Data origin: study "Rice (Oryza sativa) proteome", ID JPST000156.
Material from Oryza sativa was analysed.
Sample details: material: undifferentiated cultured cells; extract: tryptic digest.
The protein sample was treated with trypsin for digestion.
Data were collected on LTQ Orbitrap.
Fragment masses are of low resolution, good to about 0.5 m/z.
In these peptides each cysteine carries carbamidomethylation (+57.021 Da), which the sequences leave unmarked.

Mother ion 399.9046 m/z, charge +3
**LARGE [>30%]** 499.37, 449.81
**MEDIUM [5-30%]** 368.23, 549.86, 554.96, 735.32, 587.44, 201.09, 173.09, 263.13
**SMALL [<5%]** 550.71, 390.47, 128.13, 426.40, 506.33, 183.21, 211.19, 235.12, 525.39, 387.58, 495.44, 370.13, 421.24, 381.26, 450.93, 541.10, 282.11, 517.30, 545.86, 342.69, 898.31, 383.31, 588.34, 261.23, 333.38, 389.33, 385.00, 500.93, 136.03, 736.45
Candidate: VTVYPLVHAAK
ID confidence: likely
Next best: VTVYPIVHAAK (unlikely)
Precursor neutral mass: 1196.692 Da
Peak labels (first sequence): 173.09 (a2+), 183.21 (b2-H2O+), 201.09 (b2+), 263.13 (y5++), 282.11 (b3-H2O+), 368.23 (y7++), 426.40 (y4+), 449.81 (y8++), 499.37 (y9++), 517.30 (b10-H2O++), 525.39 (y5+), 549.86 (y10++), 735.32 (y7+), 736.45 (y7+ isotope)